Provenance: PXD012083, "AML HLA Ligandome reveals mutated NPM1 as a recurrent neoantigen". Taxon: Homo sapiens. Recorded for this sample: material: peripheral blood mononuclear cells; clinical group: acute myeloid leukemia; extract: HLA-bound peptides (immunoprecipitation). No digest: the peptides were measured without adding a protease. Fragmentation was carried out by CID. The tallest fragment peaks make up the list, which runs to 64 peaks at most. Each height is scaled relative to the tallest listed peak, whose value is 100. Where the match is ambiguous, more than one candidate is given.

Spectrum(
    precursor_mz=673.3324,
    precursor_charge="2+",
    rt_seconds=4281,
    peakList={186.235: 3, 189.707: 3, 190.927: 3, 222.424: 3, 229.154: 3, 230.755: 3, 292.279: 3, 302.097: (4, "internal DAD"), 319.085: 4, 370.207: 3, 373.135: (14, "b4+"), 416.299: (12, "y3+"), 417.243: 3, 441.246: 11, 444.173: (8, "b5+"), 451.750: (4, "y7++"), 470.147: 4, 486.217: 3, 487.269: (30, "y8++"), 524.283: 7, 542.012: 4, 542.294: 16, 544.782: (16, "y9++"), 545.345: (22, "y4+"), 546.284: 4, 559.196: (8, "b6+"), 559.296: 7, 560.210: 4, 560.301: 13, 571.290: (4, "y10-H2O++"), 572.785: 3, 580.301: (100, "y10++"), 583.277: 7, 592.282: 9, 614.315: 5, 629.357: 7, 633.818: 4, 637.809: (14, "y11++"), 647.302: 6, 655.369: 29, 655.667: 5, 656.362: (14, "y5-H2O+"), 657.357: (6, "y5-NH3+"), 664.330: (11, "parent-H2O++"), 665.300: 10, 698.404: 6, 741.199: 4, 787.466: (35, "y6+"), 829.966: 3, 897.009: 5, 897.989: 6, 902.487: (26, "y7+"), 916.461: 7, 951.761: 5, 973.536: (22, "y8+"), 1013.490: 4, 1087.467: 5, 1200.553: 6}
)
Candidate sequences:
#1 ADADADLEERLK (firm)
Mods: none; Precursor mass error: -1.4 ppm; Explained intensity: 59%; Bond coverage: 8 of 11; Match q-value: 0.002; Protein match: Charged multivesicular body protein 2a (CHMP2A, O43633); Position in protein: 206-217; Species: Homo sapiens; Measured neutral mass: 1344.650 Da; Order not fixed by the main ion series: L7-E8, R10-K12